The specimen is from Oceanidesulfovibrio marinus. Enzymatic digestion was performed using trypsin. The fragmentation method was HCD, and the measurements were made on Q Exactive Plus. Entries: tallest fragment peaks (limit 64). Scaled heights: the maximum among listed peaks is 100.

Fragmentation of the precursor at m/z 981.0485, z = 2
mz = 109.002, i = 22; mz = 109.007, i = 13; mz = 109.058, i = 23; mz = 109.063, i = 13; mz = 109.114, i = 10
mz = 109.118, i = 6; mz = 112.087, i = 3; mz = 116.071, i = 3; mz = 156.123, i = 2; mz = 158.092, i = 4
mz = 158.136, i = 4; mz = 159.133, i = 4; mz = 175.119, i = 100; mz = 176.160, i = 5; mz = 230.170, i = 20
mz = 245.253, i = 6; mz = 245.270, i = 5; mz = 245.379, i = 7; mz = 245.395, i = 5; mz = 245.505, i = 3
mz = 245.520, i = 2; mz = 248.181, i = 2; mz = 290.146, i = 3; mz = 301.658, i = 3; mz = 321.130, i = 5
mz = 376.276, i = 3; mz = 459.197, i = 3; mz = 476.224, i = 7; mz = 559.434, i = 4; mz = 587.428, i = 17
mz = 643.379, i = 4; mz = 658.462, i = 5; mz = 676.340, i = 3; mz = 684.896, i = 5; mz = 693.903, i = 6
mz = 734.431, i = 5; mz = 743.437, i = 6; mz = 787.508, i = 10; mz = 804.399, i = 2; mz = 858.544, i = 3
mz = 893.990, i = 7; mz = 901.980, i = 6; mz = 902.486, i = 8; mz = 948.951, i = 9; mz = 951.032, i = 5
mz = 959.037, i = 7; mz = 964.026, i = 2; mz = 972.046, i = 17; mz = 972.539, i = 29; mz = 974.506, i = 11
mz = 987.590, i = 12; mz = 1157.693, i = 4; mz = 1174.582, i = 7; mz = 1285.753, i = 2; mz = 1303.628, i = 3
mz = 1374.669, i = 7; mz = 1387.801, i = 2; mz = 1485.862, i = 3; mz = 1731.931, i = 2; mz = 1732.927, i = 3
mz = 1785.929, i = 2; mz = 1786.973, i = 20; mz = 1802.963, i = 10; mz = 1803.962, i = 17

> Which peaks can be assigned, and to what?
175.119 = y1, 290.146 = y2, 476.224 = y3, 676.340 = y5, 804.399 = y6, 974.506 = y8, 1174.582 = y10, 1303.628 = y11, 1374.669 = y12, 587.428 = b1, 658.462 = b2, 787.508 = b3, 858.544 = b4, 987.590 = b5, 1157.693 = b7, 1285.753 = b8, 643.379 = b8++, 693.903 = b9++, 1485.862 = b10, 743.437 = b10++, 1786.973 = b12, 893.990 = b12++, 158.092 = y1-NH3, 459.197 = y3-NH3, 684.896 = b9-H2O++, 734.431 = b10-H2O++, 559.434 = a1, 972.046 = precursor-H2O++, 972.539 = precursor-NH3++, 112.087 = R-NH3 immonium, 230.170 = tag ion

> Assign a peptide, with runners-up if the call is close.
[+229.1629]-K[+229.1629]AEAEGIQTVWDR
Probability correct: 0.99

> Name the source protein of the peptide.
Carbon monoxide dehydrogenase (cooS, A0ABX6NDV2), residues 23 to 35.